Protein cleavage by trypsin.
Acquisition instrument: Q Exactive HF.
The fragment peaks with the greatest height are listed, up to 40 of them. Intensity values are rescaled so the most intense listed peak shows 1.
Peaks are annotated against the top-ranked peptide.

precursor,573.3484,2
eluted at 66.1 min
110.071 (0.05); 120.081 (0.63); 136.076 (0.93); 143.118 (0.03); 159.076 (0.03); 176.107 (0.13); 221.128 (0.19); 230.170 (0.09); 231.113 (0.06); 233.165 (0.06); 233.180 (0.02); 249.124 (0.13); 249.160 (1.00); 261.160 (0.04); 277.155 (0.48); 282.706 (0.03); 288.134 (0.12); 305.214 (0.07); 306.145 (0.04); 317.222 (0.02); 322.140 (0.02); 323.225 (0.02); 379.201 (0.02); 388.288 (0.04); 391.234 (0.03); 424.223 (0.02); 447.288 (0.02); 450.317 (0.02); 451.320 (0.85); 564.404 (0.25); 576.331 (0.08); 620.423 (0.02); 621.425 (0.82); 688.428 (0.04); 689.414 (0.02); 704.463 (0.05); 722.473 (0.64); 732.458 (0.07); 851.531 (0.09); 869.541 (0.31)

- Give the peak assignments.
  immonium F 120.081
immonium Y 136.076
int(TG) 159.076
int(FT-CO) 221.128
int(FT-H2O) 231.113
int(LF-CO) 233.165
int(FT) 249.124
a2 249.160
int(LF) 261.160
b2 277.155
int(FTG-H2O) 288.134
intact tag 305.214
int(FTG) 306.145
b3 424.223
y1 451.320
y2 564.404
y3 621.425
y4-H2O 704.463
y4 722.473
y5-H2O 851.531
y5 869.541

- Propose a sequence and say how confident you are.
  {"YLFTGLK(+304.21)": "98%"}

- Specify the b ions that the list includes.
  b2 and b3.

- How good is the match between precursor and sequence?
  The error is +0.5 ppm relative to the theoretical m/z of 573.3481.